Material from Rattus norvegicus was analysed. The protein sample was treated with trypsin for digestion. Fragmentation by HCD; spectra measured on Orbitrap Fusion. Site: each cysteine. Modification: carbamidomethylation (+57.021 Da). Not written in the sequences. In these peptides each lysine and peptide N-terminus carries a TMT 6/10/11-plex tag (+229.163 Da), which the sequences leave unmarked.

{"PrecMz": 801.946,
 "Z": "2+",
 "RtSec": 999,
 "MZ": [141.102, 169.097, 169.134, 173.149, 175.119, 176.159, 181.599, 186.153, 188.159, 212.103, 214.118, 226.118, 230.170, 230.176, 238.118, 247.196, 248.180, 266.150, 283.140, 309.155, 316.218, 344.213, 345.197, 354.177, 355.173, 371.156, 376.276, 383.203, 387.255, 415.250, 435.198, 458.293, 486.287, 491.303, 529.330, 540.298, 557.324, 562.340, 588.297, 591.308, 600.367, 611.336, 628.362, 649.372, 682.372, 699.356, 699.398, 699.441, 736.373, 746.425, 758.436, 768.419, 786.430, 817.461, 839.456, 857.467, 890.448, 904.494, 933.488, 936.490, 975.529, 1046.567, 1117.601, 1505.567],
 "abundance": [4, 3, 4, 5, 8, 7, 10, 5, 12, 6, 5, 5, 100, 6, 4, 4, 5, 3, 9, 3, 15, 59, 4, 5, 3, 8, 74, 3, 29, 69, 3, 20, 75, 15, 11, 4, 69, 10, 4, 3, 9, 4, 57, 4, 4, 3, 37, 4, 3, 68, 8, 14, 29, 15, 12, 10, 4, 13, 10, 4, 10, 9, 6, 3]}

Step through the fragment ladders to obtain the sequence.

The 2+ precursor at m/z 801.946 corresponds to a neutral mass of 1601.877 Da.

y series from the C-terminal end, starting value H2O + H+ (19.018):
y1 376.276: +357.258 = K(+229.16)
y2 491.303: +115.027 = D
y3 562.340: +71.037 = A
y4 649.372: +87.032 = S
y5 746.425: +97.053 = P
y6 817.461: +71.036 = A
y7 904.494: +87.033 = S
y8 975.529: +71.035 = A
y9 1046.567: +71.038 = A
y10 1117.601: +71.034 = A
Subtracting the last y ion from MH+: 485.28 = a gap consistent with Q + Q, after taking off the terminal +229.16

We read the b series from the N-terminus, starting from a proton (1.007):
b1 344.213: +343.206 = N with the terminal +229.16
b2 415.250: +71.037 = A
b3 486.287: +71.037 = A
b4 557.324: +71.037 = A
b5 628.362: +71.038 = A
b6 699.398: +71.036 = A
b7 786.430: +87.032 = S
b8 857.467: +71.037 = A

For the matched peptide, NAAAAASAPSADK, the calculated mass is 1601.878 Da.

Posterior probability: 99%
Peaks accounted for: 141.102 (internal-AP-CO) | 169.097 (internal-AP) | 214.118 (internal-AAA) | 230.170 (tag ion) | 316.218 (a1) | 344.213 (b1) | 371.156 (internal-PSAD) | 376.276 (y1) | 387.255 (a2) | 415.250 (b2) | 458.293 (a3) | 486.287 (b3) | 491.303 (y2) | 529.330 (a4) | 540.298 (b4-NH3) | 557.324 (b4) | 562.340 (y3) | 600.367 (a5) | 611.336 (b5-NH3) | 628.362 (b5) | 649.372 (y4) | 682.372 (b6-NH3) | 699.398 (b6) | 746.425 (y5) | 758.436 (a7) | 768.419 (b7-H2O) | 786.430 (b7) | 817.461 (y6) | 839.456 (b8-H2O) | 857.467 (b8) | 904.494 (y7) | 975.529 (y8) | 1046.567 (y9) | 1117.601 (y10)